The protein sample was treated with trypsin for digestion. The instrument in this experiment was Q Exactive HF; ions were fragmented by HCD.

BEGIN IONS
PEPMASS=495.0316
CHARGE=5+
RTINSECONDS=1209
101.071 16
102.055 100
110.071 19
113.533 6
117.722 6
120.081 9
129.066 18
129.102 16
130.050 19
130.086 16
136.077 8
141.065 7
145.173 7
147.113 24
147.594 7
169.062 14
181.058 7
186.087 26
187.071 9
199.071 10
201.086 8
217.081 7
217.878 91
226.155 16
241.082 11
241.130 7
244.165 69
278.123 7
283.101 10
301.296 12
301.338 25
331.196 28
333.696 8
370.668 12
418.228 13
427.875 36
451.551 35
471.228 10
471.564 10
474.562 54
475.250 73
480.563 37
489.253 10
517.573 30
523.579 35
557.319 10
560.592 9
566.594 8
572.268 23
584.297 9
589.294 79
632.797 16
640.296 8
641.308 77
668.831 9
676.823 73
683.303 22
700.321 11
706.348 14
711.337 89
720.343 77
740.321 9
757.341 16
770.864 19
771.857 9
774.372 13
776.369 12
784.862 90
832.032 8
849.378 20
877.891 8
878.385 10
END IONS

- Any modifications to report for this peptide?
  No reportable modification.

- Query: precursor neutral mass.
  2470.122 Da; that is (m/z − 1.00728) times 5.

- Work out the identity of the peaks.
  101.071 = imm. Q | 102.055 = imm. E | 110.071 = imm. H | 129.102 = y1-H2O | 130.086 = y1-NH3 | 147.113 = y1 | 186.087 = int(GQ) | 187.071 = int(DA) | 199.071 = int(SE-H2O) | 217.081 = int(SE) | 226.155 = y2-H2O | 241.130 = b2-NH3 | 244.165 = y2 | 331.196 = y3 | 418.228 = y4 | 427.875 = b11³⁺ | 451.551 = b12³⁺ | 475.250 = y5 | 480.563 = b13³⁺ | 489.253 = b8-NH3²⁺ | 523.579 = b14³⁺ | 557.319 = b4 | 566.594 = b15³⁺ | 572.268 = y6-NH3 | 589.294 = y6 | 632.797 = b11-NH3²⁺ | 641.308 = b11²⁺ | 676.823 = b12²⁺ | 700.321 = y7-NH3 | 711.337 = b13-H2O²⁺ | 720.343 = b13²⁺ | 757.341 = y8-NH3 | 774.372 = y8 | 784.862 = b14²⁺ | 849.378 = b15²⁺ | 877.891 = b16²⁺ | 878.385 = b16²⁺ 13C

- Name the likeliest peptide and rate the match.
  {"TRWLHSGRGDDASEEGQNGSSPK": 0.99}

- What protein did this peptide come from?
  Alpha-adducin (Add1, Q9QYC0), residues 445 to 467.

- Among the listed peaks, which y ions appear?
  y1, y2, y3, y4, y5, y6 and y8.

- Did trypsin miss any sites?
  2, after R2 and R8.

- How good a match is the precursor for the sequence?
  The theoretical value, m/z 495.0317, yields a relative error of -0.2 ppm.